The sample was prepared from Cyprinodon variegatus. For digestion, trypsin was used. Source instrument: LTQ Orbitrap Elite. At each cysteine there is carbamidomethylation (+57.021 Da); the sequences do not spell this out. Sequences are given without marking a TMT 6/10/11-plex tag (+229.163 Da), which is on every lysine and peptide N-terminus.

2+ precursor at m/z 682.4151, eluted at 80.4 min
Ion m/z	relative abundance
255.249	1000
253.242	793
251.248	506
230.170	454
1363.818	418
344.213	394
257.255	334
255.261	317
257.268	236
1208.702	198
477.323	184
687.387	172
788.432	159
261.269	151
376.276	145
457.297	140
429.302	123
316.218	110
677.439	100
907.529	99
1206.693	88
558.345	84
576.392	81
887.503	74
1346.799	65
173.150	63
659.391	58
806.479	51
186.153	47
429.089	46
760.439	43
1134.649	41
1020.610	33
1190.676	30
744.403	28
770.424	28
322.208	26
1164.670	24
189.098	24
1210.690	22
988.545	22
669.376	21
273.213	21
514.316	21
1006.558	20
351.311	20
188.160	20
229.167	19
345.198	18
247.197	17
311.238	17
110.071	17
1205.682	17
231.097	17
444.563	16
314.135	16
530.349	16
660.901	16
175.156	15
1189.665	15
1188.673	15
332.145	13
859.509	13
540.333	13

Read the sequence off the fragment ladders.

Precursor at m/z 682.4151 and 2+, hence neutral mass 1362.816 Da.

y series (read from the C-terminus; start 19.018, water plus a proton):
y1 376.276: +357.258 = K(+229.16)
y2 477.323: +101.047 = T
y3 576.392: +99.069 = V
y4 677.439: +101.047 = T
y5 806.479: +129.040 = E
y6 907.529: +101.050 = T
y7 1020.610: +113.081 = L/I
Remaining mass between the last y ion and MH+: 343.21 = N with the terminal +229.16

b series, read from the N-terminus, beginning at a proton (1.007):
b1 344.213: +343.206 = N with the terminal +229.16
b2 457.297: +113.084 = L/I
b3 558.345: +101.048 = T
b4 687.387: +129.042 = E
b5 788.432: +101.045 = T
b6 887.503: +99.071 = V
b7 988.545: +101.042 = T
Between the last b ion and the whole peptide (MH+ - H2O): 357.27 = K(+229.16)

The peptide comes out as NITETVTK, calculated mass 1362.812 Da. Caveat: nothing in these steps tells L from I.

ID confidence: near certain
Peak identities:
- 230.170: cleaved tag
- 314.135: TET-H2O internal
- 316.218: a1
- 332.145: TET internal
- 344.213: b1
- 376.276: y1
- 429.302: a2
- 457.297: b2
- 477.323: y2
- 530.349: a3
- 540.333: b3-H2O
- 558.345: b3
- 576.392: y3
- 659.391: a4
- 669.376: b4-H2O
- 677.439: y4
- 687.387: b4
- 760.439: a5
- 770.424: b5-H2O
- 788.432: b5
- 806.479: y5
- 859.509: a6
- 887.503: b6
- 907.529: y6
- 988.545: b7
- 1020.610: y7
- 1363.818: p